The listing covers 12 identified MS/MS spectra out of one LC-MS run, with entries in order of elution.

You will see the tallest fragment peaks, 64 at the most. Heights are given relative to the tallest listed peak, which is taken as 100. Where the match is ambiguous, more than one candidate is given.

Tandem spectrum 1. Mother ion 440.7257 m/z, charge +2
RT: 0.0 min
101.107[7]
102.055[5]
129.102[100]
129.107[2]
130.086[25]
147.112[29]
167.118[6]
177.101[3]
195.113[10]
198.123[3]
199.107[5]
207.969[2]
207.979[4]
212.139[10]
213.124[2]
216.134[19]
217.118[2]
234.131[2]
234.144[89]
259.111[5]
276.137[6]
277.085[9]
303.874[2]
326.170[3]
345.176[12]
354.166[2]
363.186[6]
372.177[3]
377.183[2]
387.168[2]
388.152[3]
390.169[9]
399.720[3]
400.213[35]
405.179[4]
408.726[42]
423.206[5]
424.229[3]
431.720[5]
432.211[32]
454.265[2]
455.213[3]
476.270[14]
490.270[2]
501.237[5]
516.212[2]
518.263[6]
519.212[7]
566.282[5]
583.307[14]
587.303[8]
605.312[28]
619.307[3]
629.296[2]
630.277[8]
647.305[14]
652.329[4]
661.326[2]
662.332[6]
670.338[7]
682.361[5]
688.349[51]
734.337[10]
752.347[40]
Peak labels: [(147.112, "y(1)"), (234.144, "y(2)"), (363.186, "y(3)"), (476.270, "y(4)"), (605.312, "y(5)"), (752.347, "y(6)"), (276.137, "b(2)"), (405.179, "b(3)"), (518.263, "b(4)"), (647.305, "b(5)"), (734.337, "b(6)"), (129.102, "y(1)-H2O"), (130.086, "y(1)-NH3"), (216.134, "y(2)-H2O"), (217.118, "y(2)-NH3"), (345.176, "y(3)-H2O"), (587.303, "y(5)-H2O"), (688.349, "y(6)-CH4SO"), (212.139, "b(2)-CH4SO"), (259.111, "b(2)-NH3"), (387.168, "b(3)-H2O"), (388.152, "b(3)-NH3"), (454.265, "b(4)-CH4SO"), (501.237, "b(4)-NH3"), (583.307, "b(5)-CH4SO"), (629.296, "b(5)-H2O"), (630.277, "b(5)-NH3"), (670.338, "b(6)-CH4SO"), (101.107, "a(1)"), (377.183, "a(3)"), (490.270, "a(4)"), (619.307, "a(5)"), (408.726, "prec-CH4SO²⁺"), (431.720, "prec-H2O²⁺"), (432.211, "prec-NH3²⁺"), (277.085, "internal M[Oxidation]E"), (354.166, "internal ELE-H2O"), (372.177, "internal ELE"), (390.169, "internal M[Oxidation]EL"), (519.212, "internal M[Oxidation]ELE"), (102.055, "imm. E")]
Sequences that fit: {"KM[Oxidation]ELESK": "99%"}

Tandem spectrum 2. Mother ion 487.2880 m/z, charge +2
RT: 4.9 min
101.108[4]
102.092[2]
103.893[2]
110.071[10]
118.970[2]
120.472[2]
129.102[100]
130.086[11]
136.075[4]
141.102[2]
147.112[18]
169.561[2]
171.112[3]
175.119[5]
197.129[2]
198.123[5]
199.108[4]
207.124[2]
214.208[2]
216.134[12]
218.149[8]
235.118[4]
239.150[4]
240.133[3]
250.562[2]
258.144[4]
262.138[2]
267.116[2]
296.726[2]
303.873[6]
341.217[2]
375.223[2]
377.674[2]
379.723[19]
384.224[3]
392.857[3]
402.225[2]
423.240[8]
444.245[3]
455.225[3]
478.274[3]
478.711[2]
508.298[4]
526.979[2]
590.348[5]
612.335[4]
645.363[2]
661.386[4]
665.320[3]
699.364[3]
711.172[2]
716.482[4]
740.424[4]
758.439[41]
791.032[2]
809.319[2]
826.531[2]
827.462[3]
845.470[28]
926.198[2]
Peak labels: [(147.112, "y(1)"), (262.138, "y(2)"), (375.223, "y(3)"), (590.348, "y(5)"), (661.386, "y(6)"), (758.439, "y(7)"), (379.723, "y(7)²⁺"), (845.470, "y(8)"), (423.240, "y(8)²⁺"), (216.134, "b(2)"), (384.224, "b(4)"), (827.462, "b(8)"), (129.102, "y(1)-H2O"), (130.086, "y(1)-NH3"), (740.424, "y(7)-H2O"), (198.123, "b(2)-H2O"), (199.108, "b(2)-NH3"), (101.108, "a(1)"), (444.245, "internal SKLD"), (612.335, "internal PASKLD")]
Sequences that fit: {"KSPASKLDK": "99%"}

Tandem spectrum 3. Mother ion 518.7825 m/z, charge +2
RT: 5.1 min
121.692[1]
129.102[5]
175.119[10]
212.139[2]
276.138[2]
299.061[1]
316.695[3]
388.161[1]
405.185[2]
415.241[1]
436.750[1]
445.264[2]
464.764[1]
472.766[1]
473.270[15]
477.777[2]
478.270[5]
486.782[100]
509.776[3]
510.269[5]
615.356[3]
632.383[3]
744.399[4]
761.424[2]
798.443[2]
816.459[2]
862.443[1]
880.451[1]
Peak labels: [(175.119, "y(1)"), (632.383, "y(5)"), (316.695, "y(5)²⁺"), (761.424, "y(6)"), (445.264, "y(7)²⁺"), (276.138, "b(2)"), (862.443, "b(7)"), (415.241, "y(3)-NH3"), (615.356, "y(5)-NH3"), (744.399, "y(6)-NH3"), (436.750, "y(7)-NH3²⁺"), (212.139, "b(2)-CH4SO"), (798.443, "b(7)-CH4SO"), (486.782, "prec-CH4SO²⁺"), (509.776, "prec-H2O²⁺"), (510.269, "prec-NH3²⁺")]
Sequences that fit: {"M[Oxidation]KESITRR": "99%"}

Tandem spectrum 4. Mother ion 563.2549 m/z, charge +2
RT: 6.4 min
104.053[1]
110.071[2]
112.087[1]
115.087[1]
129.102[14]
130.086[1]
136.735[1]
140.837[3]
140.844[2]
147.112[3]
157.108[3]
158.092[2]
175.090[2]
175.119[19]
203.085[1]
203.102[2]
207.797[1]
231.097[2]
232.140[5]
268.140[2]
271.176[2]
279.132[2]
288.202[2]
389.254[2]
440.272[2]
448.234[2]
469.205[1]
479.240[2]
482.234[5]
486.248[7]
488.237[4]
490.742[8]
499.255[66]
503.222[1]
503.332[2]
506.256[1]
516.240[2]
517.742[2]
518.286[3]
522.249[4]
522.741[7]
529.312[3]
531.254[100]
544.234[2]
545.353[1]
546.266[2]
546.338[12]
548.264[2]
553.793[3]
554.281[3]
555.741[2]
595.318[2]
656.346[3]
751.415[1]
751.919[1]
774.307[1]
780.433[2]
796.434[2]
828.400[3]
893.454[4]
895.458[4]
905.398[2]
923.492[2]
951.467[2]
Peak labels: [(175.119, "y(1)"), (288.202, "y(2)"), (544.234, "b(4)"), (157.108, "y(1)-H2O"), (158.092, "y(1)-NH3"), (271.176, "y(2)-NH3"), (905.398, "y(7)-CH4SO"), (268.140, "b(2)-H2O"), (774.307, "b(6)-CH4SO"), (516.240, "a(4)"), (531.254, "prec-CH4SO²⁺"), (104.053, "imm. M"), (112.087, "imm. R-NH3")]
Sequences that fit: {"REEEM[Oxidation]M[Oxidation]IR": "90%"}

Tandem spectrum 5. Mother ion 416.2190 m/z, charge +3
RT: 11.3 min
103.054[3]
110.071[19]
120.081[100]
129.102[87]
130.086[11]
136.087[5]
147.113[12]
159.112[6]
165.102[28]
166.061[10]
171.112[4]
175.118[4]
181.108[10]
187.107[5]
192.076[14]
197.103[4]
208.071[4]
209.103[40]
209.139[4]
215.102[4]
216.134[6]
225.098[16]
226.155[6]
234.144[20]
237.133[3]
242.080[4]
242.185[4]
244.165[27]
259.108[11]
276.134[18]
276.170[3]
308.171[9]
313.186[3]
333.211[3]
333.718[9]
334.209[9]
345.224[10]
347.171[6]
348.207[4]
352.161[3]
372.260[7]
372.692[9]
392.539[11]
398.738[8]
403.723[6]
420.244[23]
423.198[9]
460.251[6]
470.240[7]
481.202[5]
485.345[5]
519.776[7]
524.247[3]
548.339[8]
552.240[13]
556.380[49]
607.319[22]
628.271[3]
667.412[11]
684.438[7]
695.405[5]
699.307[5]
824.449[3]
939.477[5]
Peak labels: [(147.113, "y(1)"), (234.144, "y(2)"), (333.211, "y(3)"), (420.244, "y(4)"), (548.339, "y(5)"), (695.405, "y(6)"), (348.207, "y(6)²⁺"), (824.449, "y(7)"), (939.477, "y(8)"), (470.240, "y(8)²⁺"), (519.776, "y(9)²⁺"), (392.539, "y(10)³⁺"), (209.103, "b(2)"), (308.171, "b(3)"), (423.198, "b(4)"), (552.240, "b(5)"), (699.307, "b(6)"), (129.102, "y(1)-H2O"), (130.086, "y(1)-NH3"), (216.134, "y(2)-H2O"), (403.723, "y(7)-H2O²⁺"), (181.108, "a(2)"), (524.247, "a(5)"), (159.112, "internal SV-CO"), (187.107, "internal SV"), (209.139, "internal HV-CO"), (215.102, "internal VD"), (237.133, "internal HV"), (276.170, "internal FK"), (352.161, "internal HVD"), (481.202, "internal HVDE"), (110.071, "imm. H"), (120.081, "imm. F")]
Sequences that fit: {"AHVDEFKSVSK": "99%"}

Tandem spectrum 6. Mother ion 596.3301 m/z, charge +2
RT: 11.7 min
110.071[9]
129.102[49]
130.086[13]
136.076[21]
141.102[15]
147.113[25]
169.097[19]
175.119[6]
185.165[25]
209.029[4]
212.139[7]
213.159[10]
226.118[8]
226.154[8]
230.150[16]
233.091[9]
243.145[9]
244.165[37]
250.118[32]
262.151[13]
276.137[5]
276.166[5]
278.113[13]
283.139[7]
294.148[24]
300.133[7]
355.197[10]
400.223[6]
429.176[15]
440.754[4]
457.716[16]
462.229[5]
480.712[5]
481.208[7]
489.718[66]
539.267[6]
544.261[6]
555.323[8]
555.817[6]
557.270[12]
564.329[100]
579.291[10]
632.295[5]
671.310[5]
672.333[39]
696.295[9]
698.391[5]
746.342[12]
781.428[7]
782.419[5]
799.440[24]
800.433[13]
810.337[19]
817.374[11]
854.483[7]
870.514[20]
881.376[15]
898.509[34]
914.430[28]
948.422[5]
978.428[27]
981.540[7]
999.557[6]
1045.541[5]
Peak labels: [(147.113, "y(1)"), (294.148, "y(2)"), (698.391, "b(6)"), (799.440, "b(7)"), (400.223, "b(7)²⁺"), (898.509, "b(8)"), (1045.541, "b(9)"), (129.102, "y(1)-H2O"), (130.086, "y(1)-NH3"), (230.150, "y(2)-CH4SO"), (276.137, "y(2)-H2O"), (781.428, "b(7)-H2O"), (782.419, "b(7)-NH3"), (440.754, "b(8)-H2O²⁺"), (981.540, "b(9)-CH4SO"), (870.514, "a(8)"), (564.329, "prec-CH4SO²⁺")]
Sequences that fit: {"IRNISNTVM[Oxidation]K": "90%"}

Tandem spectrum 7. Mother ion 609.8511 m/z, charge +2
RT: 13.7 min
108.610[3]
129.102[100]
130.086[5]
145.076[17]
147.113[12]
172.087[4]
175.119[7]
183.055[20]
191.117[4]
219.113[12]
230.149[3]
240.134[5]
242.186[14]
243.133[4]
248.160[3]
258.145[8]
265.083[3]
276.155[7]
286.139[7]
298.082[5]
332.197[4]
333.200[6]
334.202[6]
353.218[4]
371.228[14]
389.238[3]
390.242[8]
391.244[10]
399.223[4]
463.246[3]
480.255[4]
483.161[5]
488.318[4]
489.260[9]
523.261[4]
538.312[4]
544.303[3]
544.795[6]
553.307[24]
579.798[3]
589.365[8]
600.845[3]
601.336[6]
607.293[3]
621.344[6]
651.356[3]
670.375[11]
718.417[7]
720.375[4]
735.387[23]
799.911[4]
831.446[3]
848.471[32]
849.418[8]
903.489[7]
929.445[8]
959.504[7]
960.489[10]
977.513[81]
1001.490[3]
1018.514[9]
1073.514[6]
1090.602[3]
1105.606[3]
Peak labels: [(147.113, "y(1)"), (621.344, "y(5)"), (735.387, "y(6)"), (848.471, "y(7)"), (977.513, "y(8)"), (489.260, "y(8)²⁺"), (1105.606, "y(9)"), (553.307, "y(9)²⁺"), (242.186, "b(2)"), (371.228, "b(3)"), (129.102, "y(1)-H2O"), (130.086, "y(1)-NH3"), (831.446, "y(7)-NH3"), (959.504, "y(8)-H2O"), (960.489, "y(8)-NH3"), (480.255, "y(8)-H2O²⁺"), (544.303, "y(9)-H2O²⁺"), (544.795, "y(9)-NH3²⁺"), (353.218, "b(3)-H2O"), (600.845, "prec-H2O²⁺"), (601.336, "prec-NH3²⁺"), (230.149, "internal KE-CO"), (240.134, "internal KE-H2O"), (243.133, "internal EI"), (258.145, "internal KE")]
Sequences that fit: {"LKEINFRGNK": "99%"}

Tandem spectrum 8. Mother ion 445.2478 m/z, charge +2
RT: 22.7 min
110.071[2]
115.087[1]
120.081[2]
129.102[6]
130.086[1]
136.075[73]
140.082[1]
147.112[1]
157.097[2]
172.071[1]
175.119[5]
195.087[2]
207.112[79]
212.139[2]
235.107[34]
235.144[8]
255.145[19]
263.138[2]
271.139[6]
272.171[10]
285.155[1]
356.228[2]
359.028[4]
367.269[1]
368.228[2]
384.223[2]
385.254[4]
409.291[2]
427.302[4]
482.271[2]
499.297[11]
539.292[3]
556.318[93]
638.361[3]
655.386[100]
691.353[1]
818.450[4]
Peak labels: [(175.119, "y(1)"), (272.171, "y(2)"), (385.254, "y(3)"), (499.297, "y(4)"), (556.318, "y(5)"), (655.386, "y(6)"), (818.450, "y(7)"), (235.107, "b(2)"), (255.145, "y(2)-NH3"), (368.228, "y(3)-NH3"), (482.271, "y(4)-NH3"), (539.292, "y(5)-NH3"), (638.361, "y(6)-NH3"), (207.112, "a(2)"), (129.102, "internal VG-CO"), (157.097, "internal VG"), (172.071, "internal GN"), (235.144, "internal YV-CO"), (263.138, "internal YV"), (271.139, "internal VGN"), (285.155, "internal GNL"), (384.223, "internal VGNL"), (136.075, "imm. Y")]
Sequences that fit: {"AYVGNLPR": "99%"}

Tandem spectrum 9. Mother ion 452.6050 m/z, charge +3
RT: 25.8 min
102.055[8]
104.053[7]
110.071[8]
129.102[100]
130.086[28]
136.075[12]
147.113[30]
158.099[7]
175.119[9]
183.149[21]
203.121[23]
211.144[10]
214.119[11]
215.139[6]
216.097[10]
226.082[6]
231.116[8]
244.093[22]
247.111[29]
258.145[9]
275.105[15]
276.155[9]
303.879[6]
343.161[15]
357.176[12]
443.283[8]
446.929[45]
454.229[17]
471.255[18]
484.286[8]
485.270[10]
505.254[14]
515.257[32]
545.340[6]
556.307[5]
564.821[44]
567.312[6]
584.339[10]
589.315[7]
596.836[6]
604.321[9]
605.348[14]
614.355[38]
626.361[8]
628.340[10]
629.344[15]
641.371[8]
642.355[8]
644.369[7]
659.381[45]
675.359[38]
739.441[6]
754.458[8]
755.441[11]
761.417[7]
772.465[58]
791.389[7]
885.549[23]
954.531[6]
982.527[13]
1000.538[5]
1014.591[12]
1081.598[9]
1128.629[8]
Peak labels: [(147.113, "y(1)"), (276.155, "y(2)"), (545.340, "y(4)"), (659.381, "y(5)"), (772.465, "y(6)"), (885.549, "y(7)"), (443.283, "y(7)²⁺"), (1014.591, "y(8)"), (1128.629, "y(9)"), (564.821, "y(9)²⁺"), (614.355, "y(10)²⁺"), (471.255, "b(4)"), (584.339, "b(5)"), (484.286, "b(8)²⁺"), (605.348, "b(10)²⁺"), (129.102, "y(1)-H2O"), (130.086, "y(1)-NH3"), (258.145, "y(2)-H2O"), (641.371, "y(5)-H2O"), (642.355, "y(5)-NH3"), (754.458, "y(6)-H2O"), (755.441, "y(6)-NH3"), (556.307, "y(9)-NH3²⁺"), (211.144, "b(2)-NH3"), (454.229, "b(4)-NH3"), (567.312, "b(5)-NH3"), (596.836, "b(10)-NH3²⁺"), (446.929, "prec-NH3³⁺"), (214.119, "internal VN"), (216.097, "internal NE-CO"), (226.082, "internal NE-H2O"), (244.093, "internal NE"), (343.161, "internal VNE"), (357.176, "internal NEI"), (102.055, "imm. E")]
Sequences that fit: {"KVNEILNRLEK": "99%"}

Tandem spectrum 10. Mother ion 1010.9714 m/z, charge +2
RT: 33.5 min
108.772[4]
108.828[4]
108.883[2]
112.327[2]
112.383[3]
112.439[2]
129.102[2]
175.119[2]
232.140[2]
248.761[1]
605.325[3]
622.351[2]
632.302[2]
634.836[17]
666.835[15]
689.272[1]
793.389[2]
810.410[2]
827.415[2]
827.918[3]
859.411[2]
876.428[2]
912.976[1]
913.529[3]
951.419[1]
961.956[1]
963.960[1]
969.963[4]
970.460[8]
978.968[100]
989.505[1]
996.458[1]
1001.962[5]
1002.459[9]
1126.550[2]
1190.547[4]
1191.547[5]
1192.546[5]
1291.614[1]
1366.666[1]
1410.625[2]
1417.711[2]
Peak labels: [(175.119, "y(1)"), (232.140, "y(2)"), (622.351, "y(5)"), (810.410, "y(7)"), (666.835, "y(11)²⁺"), (859.411, "y(15)²⁺"), (689.272, "b(7)"), (605.325, "y(5)-NH3"), (793.389, "y(7)-NH3"), (634.836, "y(11)-CH4SO²⁺"), (827.415, "y(15)-CH4SO²⁺"), (978.968, "prec-CH4SO²⁺"), (1001.962, "prec-H2O²⁺"), (1002.459, "prec-NH3²⁺"), (827.918, "y(15)-CH4SO²⁺ isotope")]
Sequences that fit: {"SSENGVDYVIM[Oxidation]GMPHRGR": "85%"}

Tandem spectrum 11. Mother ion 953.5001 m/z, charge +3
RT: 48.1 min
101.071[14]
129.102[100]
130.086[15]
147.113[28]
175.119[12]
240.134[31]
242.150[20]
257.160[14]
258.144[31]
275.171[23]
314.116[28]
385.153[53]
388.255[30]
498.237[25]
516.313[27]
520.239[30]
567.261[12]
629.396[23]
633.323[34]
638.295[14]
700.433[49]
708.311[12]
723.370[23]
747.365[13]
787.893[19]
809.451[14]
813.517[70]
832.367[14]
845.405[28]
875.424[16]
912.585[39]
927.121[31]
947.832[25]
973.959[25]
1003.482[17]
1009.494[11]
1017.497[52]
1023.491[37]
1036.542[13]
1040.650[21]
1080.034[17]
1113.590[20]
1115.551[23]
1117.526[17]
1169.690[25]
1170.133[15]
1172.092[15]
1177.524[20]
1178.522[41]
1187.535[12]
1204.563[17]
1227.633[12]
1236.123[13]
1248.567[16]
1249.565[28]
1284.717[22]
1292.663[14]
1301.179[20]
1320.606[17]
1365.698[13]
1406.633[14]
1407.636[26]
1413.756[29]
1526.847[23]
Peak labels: [(147.113, "y(1)"), (275.171, "y(2)"), (388.255, "y(3)"), (516.313, "y(4)"), (629.396, "y(5)"), (700.433, "y(6)"), (813.517, "y(7)"), (912.585, "y(8)"), (1040.650, "y(9)"), (1169.690, "y(10)"), (1284.717, "y(11)"), (1413.756, "y(12)"), (1526.847, "y(13)"), (1113.590, "y(19)²⁺"), (1170.133, "y(20)²⁺"), (1227.633, "y(21)²⁺"), (1301.179, "y(22)²⁺"), (1365.698, "y(23)²⁺"), (258.144, "b(2)"), (520.239, "b(4)"), (633.323, "b(5)"), (747.365, "b(6)"), (875.424, "b(7)"), (1003.482, "b(8)"), (1117.526, "b(9)"), (1204.563, "b(10)"), (723.370, "b(12)²⁺"), (787.893, "b(13)²⁺"), (845.405, "b(14)²⁺"), (973.959, "b(16)²⁺"), (1023.491, "b(17)²⁺"), (1080.034, "b(18)²⁺"), (1115.551, "b(19)²⁺"), (1172.092, "b(20)²⁺"), (1236.123, "b(21)²⁺"), (1292.663, "b(22)²⁺"), (129.102, "y(1)-H2O"), (130.086, "y(1)-NH3"), (257.160, "y(2)-H2O"), (240.134, "b(2)-H2O"), (1187.535, "b(10)-NH3"), (947.832, "prec-NH3³⁺"), (242.150, "internal LQ"), (101.071, "imm. Q")]
Sequences that fit: {"KEFDINQQNSKIEDEQVLALQLQK": "99%"}

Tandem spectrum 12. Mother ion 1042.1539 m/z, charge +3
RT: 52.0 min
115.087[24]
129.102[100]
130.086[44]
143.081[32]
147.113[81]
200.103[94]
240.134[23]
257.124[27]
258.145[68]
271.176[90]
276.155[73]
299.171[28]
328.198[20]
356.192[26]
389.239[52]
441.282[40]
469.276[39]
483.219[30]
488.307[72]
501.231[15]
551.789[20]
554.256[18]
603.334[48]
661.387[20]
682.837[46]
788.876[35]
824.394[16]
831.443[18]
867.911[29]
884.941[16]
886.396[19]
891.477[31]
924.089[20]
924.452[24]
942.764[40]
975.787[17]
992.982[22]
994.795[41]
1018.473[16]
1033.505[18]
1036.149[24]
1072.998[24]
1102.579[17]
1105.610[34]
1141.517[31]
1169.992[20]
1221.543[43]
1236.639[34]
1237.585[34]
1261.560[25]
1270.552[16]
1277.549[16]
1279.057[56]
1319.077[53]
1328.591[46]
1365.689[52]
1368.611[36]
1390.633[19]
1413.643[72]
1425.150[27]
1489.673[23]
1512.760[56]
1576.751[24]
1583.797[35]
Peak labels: [(147.113, "y(1)"), (276.155, "y(2)"), (389.239, "y(3)"), (488.307, "y(4)"), (603.334, "y(5)"), (831.443, "y(7)"), (1102.579, "y(9)"), (551.789, "y(9)²⁺"), (682.837, "y(11)²⁺"), (1576.751, "y(13)"), (788.876, "y(13)²⁺"), (824.394, "y(14)²⁺"), (867.911, "y(15)²⁺"), (924.452, "y(16)²⁺"), (992.982, "y(17)²⁺"), (1072.998, "y(18)²⁺"), (1141.517, "y(19)²⁺"), (1221.543, "y(20)²⁺"), (1279.057, "y(21)²⁺"), (1328.591, "y(22)²⁺"), (1413.643, "y(24)²⁺"), (975.787, "y(25)³⁺"), (994.795, "y(26)³⁺"), (1018.473, "y(27)³⁺"), (143.081, "b(2)"), (200.103, "b(3)"), (299.171, "b(4)"), (356.192, "b(5)"), (469.276, "b(6)"), (1277.549, "b(12)"), (1390.633, "b(13)"), (1261.560, "b(23)²⁺"), (1319.077, "b(24)²⁺"), (1368.611, "b(25)²⁺"), (1425.150, "b(26)²⁺"), (1489.673, "b(27)²⁺"), (129.102, "y(1)-H2O"), (130.086, "y(1)-NH3"), (258.145, "y(2)-H2O"), (1270.552, "y(21)-NH3²⁺"), (115.087, "a(2)"), (271.176, "a(4)"), (328.198, "a(5)"), (441.282, "a(6)"), (1036.149, "prec-H2O³⁺")]
Sequences that fit: {"AAGVGLVDC[Carbamidomethyl]HC[Carbamidomethyl]HLSAPDFDRDLDDVLEK": "99%"}
Looks chimeric with: ESVNAAFEMTLTEGSKLEK (2+, m/z 1042.51): b(5) 501.231, y(6) 661.387, y(8) 891.477, y(10) 1105.610, y(12) 1365.689, y(13) 1512.760, y(14) 1583.797

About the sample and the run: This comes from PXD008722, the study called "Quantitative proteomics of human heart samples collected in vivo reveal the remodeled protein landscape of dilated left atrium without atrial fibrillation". This sample is of Homo sapiens origin. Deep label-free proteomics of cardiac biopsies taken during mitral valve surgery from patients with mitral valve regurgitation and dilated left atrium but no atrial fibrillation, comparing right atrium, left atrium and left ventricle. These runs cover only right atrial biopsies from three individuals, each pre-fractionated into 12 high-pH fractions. The sample: material: right atrium biopsy; clinical group: mitral valve regurgitation; fraction: 9. Proteins were digested with trypsin. Note that the data were acquired on Q Exactive with HCD fragmentation.